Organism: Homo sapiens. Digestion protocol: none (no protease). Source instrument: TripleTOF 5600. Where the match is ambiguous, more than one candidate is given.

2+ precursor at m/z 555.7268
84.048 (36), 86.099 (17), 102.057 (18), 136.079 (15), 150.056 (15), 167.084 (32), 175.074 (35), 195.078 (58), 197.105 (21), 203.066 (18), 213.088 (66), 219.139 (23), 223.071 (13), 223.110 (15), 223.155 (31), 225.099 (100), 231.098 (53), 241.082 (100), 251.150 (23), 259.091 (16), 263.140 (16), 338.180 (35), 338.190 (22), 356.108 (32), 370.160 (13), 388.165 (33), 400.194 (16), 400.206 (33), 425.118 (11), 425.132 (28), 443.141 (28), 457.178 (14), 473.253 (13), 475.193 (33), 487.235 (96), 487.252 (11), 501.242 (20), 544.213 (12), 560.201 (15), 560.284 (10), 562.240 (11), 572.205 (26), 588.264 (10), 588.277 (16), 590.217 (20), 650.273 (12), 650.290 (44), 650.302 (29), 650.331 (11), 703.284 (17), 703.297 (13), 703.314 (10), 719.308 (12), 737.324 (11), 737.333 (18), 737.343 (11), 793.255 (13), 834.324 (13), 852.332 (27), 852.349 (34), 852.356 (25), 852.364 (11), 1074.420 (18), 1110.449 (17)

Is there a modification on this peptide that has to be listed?
No, nothing to report.

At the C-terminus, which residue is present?
M (methionine).

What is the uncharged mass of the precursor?
It comes to 1109.439 Da, via (m/z − 1.00728) × 2.

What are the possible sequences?
EEDSYSHIM
Confidence in the match: confident

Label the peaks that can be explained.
[(86.099, "imm. L/I"), (150.056, "y1"), (231.098, "a2"), (241.082, "b2-H2O"), (259.091, "b2"), (263.140, "y2"), (338.180, "internal SHI"), (356.108, "b3-H2O"), (388.165, "internal YSH"), (400.206, "y3"), (443.141, "b4-H2O"), (475.193, "internal SYSH"), (487.235, "y4"), (650.302, "y5"), (719.308, "y6-H2O"), (737.333, "y6"), (852.356, "y7"), (1110.449, "parent")]

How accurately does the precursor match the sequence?
theoretical_mz=555.7240; error=+5.0 ppm.

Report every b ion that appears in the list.
b2.